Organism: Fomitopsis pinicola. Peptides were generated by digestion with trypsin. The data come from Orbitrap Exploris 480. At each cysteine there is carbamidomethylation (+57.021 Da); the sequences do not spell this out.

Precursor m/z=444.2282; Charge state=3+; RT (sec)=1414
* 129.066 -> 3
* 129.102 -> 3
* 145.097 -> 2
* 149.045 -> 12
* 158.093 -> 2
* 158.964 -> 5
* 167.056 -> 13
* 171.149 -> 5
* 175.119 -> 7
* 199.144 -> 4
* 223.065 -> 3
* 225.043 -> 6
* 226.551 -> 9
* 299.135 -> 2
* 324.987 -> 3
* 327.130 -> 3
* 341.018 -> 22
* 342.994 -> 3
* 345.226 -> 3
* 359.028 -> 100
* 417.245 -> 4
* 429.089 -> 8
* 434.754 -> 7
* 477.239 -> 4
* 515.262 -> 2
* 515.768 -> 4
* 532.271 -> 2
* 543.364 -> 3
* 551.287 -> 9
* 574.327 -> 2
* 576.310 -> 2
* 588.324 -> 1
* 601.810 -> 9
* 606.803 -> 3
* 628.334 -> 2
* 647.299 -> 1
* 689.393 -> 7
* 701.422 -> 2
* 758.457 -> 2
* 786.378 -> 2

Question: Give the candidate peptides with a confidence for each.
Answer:
1. GATANRLDDLER | confident

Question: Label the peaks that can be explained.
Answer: 129.07 = b2, 158.09 = y1-NH3, 175.12 = y1, 417.25 = y3, 515.77 = y8^2+, 532.27 = y4, 551.29 = y9^2+, 601.81 = y10^2+, 647.30 = y5

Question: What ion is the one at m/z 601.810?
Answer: m/z 601.810 is y10^2+: the last 10 residues (TANRLDDLER), charge 2+.

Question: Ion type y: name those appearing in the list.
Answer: y1, y3, y4, y5, y8, y9 and y10.